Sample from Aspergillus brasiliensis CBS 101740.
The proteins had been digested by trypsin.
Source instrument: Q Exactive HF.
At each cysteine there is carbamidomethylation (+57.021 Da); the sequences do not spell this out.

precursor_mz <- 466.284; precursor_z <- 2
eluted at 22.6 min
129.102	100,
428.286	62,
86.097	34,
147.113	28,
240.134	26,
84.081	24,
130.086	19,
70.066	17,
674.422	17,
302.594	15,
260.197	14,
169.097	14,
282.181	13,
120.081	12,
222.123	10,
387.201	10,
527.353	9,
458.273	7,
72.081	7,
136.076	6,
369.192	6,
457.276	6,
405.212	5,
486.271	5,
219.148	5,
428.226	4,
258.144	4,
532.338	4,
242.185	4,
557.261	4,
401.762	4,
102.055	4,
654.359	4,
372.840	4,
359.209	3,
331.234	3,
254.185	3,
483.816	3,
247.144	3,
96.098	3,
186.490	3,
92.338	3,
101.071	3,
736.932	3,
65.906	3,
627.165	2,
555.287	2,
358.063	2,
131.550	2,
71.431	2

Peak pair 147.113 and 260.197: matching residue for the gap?
For a gap of 113.084, the match is leucine or isoleucine (L/I), with residue mass 113.084.

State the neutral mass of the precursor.
930.553 Da = 2 × (m/z − 1.00728).

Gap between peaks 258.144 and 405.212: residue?
Difference 147.068, in line with phenylalanine (F) (residue mass 147.068).

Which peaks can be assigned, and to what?
70.066 imm. P
72.081 imm. V
84.081 imm. K-NH3
86.097 imm. L/I
102.055 a1
120.081 imm. F
129.102 y1-H2O
130.086 y1-NH3
147.113 y1
169.097 int. PA
219.148 int. FV-CO
240.134 b2-H2O
242.185 y2-H2O
247.144 int. FV
258.144 b2
260.197 y2
282.181 int. PAI
331.234 y3
387.201 b3-H2O
401.762 y7²⁺
405.212 b3
428.286 y4
457.276 prec-H2O²⁺
486.271 b4-H2O
527.353 y5
654.359 b6-H2O
674.422 y6

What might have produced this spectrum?
EKFVPAIK (0.99)